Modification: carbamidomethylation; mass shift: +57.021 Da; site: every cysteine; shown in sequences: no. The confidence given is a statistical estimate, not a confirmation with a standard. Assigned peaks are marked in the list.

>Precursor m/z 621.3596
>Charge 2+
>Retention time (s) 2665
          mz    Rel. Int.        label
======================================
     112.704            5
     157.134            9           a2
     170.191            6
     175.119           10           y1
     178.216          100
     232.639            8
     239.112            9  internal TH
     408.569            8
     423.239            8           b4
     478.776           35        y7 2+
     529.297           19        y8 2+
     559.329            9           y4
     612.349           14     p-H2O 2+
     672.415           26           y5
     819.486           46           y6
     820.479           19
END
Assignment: ALTHFLK[+114.0429]AAR
Probability correct: 99%
Next best: -
Modifications: a diglycine remnant of ubiquitin on K7; Theoretical neutral mass: 1240.7040 Da; Precursor error: +0.5 ppm; Explained intensity: 56%; Cleavages seen: 6 of 9; Species: Homo sapiens; Observed mass: 1240.705 Da; Residues the ladder does not order: A1-L2, K7-A9

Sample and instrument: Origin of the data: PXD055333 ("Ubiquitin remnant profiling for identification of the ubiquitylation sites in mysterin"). organism=Homo sapiens. Experimental condition: strain: HEK293T; material: cells; genotype: mysterin RING finger mutant (H4014N) overexpression; extract: K-ε-GG ubiquitin remnant peptide enrichment. The digest was prepared with trypsin. Precursors were fragmented using HCD; instrument: Orbitrap Fusion Lumos.